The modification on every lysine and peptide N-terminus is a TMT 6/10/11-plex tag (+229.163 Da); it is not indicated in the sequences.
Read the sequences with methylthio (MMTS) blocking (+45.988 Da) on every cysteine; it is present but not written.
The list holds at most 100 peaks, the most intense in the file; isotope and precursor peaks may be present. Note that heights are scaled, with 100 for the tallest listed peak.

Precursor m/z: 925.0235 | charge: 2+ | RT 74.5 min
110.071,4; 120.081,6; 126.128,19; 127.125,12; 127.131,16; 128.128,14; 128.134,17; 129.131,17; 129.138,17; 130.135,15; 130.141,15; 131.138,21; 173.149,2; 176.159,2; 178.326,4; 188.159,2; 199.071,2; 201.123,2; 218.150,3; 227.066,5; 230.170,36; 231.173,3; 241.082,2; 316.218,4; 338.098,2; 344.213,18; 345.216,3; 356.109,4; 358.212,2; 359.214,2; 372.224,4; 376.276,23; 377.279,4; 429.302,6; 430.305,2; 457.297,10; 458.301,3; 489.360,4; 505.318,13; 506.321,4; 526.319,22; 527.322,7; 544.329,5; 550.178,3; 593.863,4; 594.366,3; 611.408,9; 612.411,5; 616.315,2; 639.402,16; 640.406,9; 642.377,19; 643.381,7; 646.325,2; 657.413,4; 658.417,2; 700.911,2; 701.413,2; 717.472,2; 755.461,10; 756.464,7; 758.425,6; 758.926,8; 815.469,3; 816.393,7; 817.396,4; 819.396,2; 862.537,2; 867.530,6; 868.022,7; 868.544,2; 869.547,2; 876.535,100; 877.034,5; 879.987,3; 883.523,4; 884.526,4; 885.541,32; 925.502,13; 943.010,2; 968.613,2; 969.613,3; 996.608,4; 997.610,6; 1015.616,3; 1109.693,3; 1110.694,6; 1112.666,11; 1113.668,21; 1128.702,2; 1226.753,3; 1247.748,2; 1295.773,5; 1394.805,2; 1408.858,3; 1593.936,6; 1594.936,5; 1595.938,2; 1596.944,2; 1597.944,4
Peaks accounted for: y1 376.276 | y2 505.318 | y3 642.377 | y4 755.461 | y6 1015.616 | y7 1112.666 | b1 344.213 | b2 457.297 | y6-H2O 997.610 | b3-H3PO4 526.319 | b4-H3PO4 639.402 | b6-H3PO4 883.523 | b7-H3PO4 996.608 | b8-H3PO4 1109.693 | a1 316.218 | a2 429.302 | internal LPF 358.212 | imm. H 110.071 | imm. F 120.081 | intact tag 230.170 | tag reporter 126.128 | tag reporter 127.125 | tag reporter 127.131 | tag reporter 128.128 | tag reporter 128.134 | tag reporter 129.131 | tag reporter 129.138 | tag reporter 130.135 | tag reporter 130.141 | tag reporter 131.138 | intact tag isotope 231.173 | b1 isotope 345.216 | y1 isotope 377.279 | a2 isotope 430.305 | b2 isotope 458.301 | y2 isotope 506.321 | b3-H3PO4 isotope 527.322 | b4-H3PO4 isotope 640.406 | y3 isotope 643.381 | y4 isotope 756.464 | b6-H3PO4 isotope 884.526
Rank 1: NLS(ph)LPFILHEK, probability 99%
Mods: phosphorylation on S3
Calculated mass: 1848.0316 Da
Precursor error: +0.4 ppm
Explained intensity: 55%
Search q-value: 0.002
Protein: Cationic amino acid transporter 2 (Slc7a2, P18581)
Taxon: Mus musculus

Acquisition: Source organism: Mus musculus. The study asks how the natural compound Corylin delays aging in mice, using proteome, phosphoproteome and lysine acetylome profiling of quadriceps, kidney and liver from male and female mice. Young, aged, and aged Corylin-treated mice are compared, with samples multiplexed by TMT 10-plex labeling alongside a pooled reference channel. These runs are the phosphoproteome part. Protein cleavage by trypsin. Which instrument? Orbitrap Fusion Lumos.